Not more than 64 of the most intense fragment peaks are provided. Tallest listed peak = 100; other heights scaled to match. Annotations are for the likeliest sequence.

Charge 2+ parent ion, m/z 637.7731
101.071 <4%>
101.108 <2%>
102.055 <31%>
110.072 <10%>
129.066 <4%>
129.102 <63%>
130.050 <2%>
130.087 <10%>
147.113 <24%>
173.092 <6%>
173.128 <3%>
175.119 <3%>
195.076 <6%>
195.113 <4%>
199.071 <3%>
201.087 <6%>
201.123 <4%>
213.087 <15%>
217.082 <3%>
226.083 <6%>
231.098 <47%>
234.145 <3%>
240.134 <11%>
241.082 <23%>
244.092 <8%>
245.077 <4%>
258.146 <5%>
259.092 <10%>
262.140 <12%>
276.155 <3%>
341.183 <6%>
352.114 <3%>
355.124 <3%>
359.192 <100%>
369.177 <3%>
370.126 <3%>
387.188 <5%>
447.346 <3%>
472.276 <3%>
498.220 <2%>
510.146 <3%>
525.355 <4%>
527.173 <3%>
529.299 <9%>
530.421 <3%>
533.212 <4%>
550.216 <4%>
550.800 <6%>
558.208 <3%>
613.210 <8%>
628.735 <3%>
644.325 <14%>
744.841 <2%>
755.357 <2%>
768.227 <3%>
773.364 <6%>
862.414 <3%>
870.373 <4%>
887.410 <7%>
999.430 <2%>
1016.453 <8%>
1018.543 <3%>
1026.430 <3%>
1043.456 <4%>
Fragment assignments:
y1	147.113
y2	262.140
y3	359.192
y4	472.276
y5	529.299
y6	644.325
y7	773.364
y7^2	387.188
y8	887.410
y9	1016.453
b2	259.092
y1-H2O	129.102
y1-NH3	130.087
y3-H2O	341.183
y7-H2O	755.357
y9-NH3	999.430
b2-H2O	241.082
b3-H2O	370.126
b5-H2O	613.210
a1	102.055
a2	231.098
int. PD	213.087
int. EN[+0.9840]-CO	217.082
int. EN-H2O	226.083
int. EN	244.092
int. EN[+0.9840]	245.077
imm. K	101.108
Peptide call: EEENEN[+0.9840]GIPDK
Assignment confidence: 99%
Modified residues: deamidation on N6
Molecular formula: C51H79N13O25
Calculated monoisotopic mass: 1273.5310 Da
Mass error: +0.5 ppm
Backbone bonds with an ion: 9 of 10
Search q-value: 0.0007
Measured neutral mass: 1273.532 Da
Residues whose order the peaks leave open: none

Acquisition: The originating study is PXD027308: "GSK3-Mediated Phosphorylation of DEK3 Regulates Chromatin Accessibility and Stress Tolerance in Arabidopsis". Taxonomy: Arabidopsis thaliana. Sample conditions: material: seedling nuclei; time: 10 days old; genotype: DEK3 T313A-GFP (phospho-null); treatment: GFP immunoprecipitation; extract: anti-GFP pull-down of cross-linked nuclear extract. Digested with trypsin. Run on Q Exactive, fragmented with HCD.